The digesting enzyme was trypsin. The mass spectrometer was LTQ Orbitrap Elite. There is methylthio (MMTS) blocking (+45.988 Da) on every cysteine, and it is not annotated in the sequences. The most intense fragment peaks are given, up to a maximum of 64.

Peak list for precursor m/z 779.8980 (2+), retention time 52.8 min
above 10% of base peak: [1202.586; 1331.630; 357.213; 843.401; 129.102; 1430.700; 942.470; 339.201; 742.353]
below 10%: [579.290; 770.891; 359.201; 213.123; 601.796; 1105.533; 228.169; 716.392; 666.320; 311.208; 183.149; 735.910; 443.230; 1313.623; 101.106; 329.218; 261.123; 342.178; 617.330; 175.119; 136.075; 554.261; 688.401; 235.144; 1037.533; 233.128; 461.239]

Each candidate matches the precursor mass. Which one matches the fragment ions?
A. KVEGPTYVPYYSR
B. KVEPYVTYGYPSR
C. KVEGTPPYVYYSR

The answer is B. For the b and y ions, the match counts are 8 for A, 17 for B and 8 for C.

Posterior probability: 99%
Annotation:
a1 101.11
immonium Y 136.08
y1 175.12
b2 228.17
int(PY-28) 233.13
int(PY) 261.12
a3 329.22
b3-18 339.20
y3-17 342.18
b3 357.21
y3 359.20
int(PYVT) 461.24
y5 579.29
y10^2 601.80
b5 617.33
y11^2 666.32
a6 688.40
b6 716.39
y6 742.35
p-18^2 770.89
y7 843.40
y8 942.47
b9 1037.53
y9 1105.53
y10 1202.59
y11-18 1313.62
y11 1331.63
y12 1430.70